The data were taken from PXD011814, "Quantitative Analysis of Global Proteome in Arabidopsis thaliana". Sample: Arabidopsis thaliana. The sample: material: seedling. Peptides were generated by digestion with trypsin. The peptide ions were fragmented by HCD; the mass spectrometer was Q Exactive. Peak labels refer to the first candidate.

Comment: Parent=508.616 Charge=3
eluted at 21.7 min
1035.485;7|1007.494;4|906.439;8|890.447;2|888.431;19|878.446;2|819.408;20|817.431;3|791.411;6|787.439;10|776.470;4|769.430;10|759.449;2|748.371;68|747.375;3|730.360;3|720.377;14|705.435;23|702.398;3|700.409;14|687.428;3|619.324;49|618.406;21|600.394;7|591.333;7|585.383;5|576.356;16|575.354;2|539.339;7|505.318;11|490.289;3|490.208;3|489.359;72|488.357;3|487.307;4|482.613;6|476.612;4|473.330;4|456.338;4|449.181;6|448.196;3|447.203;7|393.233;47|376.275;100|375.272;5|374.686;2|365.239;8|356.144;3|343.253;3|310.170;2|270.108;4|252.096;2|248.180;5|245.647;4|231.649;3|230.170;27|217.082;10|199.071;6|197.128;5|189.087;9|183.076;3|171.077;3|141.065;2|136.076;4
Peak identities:
376.275 y1
489.359 y2
748.371 b4
619.324 b3
393.233 b1
230.170 cleaved tag
705.435 y4
618.406 y3
819.408 b5
888.431 b6-H2O
720.377 a4
217.082 internal SE
189.087 internal SE-CO
365.239 a1
906.439 b6
1035.485 b7
591.333 a3
600.394 y3-H2O
199.071 internal SE-H2O
791.411 a5
776.470 y5
136.076 imm. Y
1007.494 a7
687.428 y4-H2O
356.144 internal PEE
730.360 b4-H2O
490.289 b2
878.446 a6
759.449 y5-NH3
Call: [+229.1629]-YPEEASELK[+229.1629] (0.99)
Modifications: a TMT 6/10/11-plex tag on the N-terminus and a TMT 6/10/11-plex tag on K9 | Formula: C63[13C]8H112N12[15N]2O22 | Theoretical neutral mass: 1522.8285 Da | Measured neutral mass: 1522.826 Da | Order not fixed by the main ion series: none